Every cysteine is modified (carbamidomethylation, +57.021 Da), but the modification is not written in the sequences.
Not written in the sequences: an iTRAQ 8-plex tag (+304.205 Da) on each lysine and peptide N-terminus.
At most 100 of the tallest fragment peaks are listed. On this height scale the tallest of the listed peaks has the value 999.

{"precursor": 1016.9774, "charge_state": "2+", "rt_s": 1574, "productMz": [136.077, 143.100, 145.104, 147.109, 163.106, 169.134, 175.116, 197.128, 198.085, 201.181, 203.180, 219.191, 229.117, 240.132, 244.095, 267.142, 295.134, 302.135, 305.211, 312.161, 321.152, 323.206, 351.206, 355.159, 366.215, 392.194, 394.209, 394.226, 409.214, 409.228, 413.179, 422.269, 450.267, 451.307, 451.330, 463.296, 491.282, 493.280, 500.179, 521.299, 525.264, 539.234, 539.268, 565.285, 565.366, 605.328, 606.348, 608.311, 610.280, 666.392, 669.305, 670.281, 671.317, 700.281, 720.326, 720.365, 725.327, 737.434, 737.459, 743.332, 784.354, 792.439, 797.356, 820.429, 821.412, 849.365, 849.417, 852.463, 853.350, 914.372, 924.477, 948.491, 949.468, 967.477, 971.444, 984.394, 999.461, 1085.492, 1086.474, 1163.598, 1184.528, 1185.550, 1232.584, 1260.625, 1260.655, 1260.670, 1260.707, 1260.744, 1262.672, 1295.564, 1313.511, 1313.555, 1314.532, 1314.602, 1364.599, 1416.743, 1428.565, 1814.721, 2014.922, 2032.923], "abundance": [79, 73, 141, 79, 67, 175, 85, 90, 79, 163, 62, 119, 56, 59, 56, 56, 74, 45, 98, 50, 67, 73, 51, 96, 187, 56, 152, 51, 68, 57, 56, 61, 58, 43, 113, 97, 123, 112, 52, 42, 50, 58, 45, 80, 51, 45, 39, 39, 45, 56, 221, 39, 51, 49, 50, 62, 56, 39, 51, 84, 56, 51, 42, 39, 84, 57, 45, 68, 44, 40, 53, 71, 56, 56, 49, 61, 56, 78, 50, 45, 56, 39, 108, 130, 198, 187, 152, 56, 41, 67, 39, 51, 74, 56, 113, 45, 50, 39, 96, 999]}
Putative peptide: WNDEVTAEDMEAYR
Posterior probability: 99%
Competing matches: none found
Modifications: only the fixed ones; Theoretical neutral mass: 2031.9151 Da; Mass error: +12.4 ppm; Intensity explained: 29%; Bond coverage: 8 of 13; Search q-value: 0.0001; Residues whose order the peaks leave open: W1-N2, A7-D9, M10-E11, A12-Y13
Matched peaks: 136.077 is immonium Y | 175.116 is y1 | 305.211 is whole tag | 321.152 is y2-NH3 | 392.194 is y3-NH3 | 409.214 is y3 | 463.296 is a1 | 605.328 is b2 | 669.305 is y5 | 720.365 is b3 | 821.412 is a4 | 849.417 is b4 | 948.491 is b5 | 984.394 is y8 | 1184.528 is y10 | 1232.584 is b8-NH3 | 1295.564 is y11-H2O | 1313.555 is y11 | 2032.923 is parent

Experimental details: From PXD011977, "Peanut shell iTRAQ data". The sample comes from Arachis hypogaea. Conditions of this sample: run type: fraction series; material: shell; extract: high-pH reversed-phase peptide fraction; itraq channels: mixed treatment conditions. Digestion of the proteins employed trypsin. The spectra were recorded on TripleTOF 5600.